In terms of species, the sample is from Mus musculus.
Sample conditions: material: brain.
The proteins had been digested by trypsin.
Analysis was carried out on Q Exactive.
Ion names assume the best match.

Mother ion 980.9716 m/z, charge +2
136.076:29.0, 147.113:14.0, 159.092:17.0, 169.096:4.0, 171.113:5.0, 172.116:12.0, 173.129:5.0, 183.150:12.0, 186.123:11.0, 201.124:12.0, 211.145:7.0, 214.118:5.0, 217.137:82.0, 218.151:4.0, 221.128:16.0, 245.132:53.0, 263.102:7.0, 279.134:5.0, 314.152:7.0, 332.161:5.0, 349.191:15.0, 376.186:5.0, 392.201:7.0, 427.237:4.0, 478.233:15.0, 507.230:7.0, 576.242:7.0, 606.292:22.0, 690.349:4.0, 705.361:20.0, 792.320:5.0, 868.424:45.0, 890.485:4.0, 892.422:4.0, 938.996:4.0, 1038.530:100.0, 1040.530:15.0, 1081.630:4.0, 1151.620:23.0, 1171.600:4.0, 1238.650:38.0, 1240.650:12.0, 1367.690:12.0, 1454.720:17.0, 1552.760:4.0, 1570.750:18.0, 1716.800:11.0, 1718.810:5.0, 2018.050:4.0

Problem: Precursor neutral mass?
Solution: By the relation M = (m/z − 1.00728) × 2, M is 1959.929 Da.

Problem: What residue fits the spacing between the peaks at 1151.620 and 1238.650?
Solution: The residue mass of serine (S) is 87.032, which matches the gap of 87.030.

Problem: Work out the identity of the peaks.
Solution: 147.11 [y1 +K], 218.15 [y2 +A], 349.19 [y3 +M], 478.23 [y4 +E], 606.29 [y5 +Q], 705.36 [y6 +V], 868.42 [y7 +Y], 1038.53 [y9 +GI], 1151.62 [y10 +I], 1238.65 [y11 +S], 1367.69 [y12 +E], 1454.72 [y13 +S], 245.13 [b2 +ML], 392.20 [b3 +F], 507.23 [b4 +D], 201.12 [y2-NH3], 332.16 [y3-NH3], 792.32 [b7-H2O], 217.14 [a2], 171.11 [int. IG], 263.10 [int. FD], 376.19 [int. LFD], 136.08 [Y immonium]

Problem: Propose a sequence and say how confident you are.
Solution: MLFDSESIGIYVQEMAK [0.99]

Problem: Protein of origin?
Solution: Core histone macro-H2A.1 (Macroh2a1, Q9QZQ8), residues 349 to 365.

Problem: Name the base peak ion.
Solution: Ion y9 is the peak at m/z 1038.530: the last 9 residues (GIYVQEMAK), charge 1+.

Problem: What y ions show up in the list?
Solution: y1, y2, y3, y4, y5, y6, y7, y9, y10, y11, y12 and y13.

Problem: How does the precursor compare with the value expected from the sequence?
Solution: A theoretical m/z of 980.9734 puts the error at -1.8 ppm.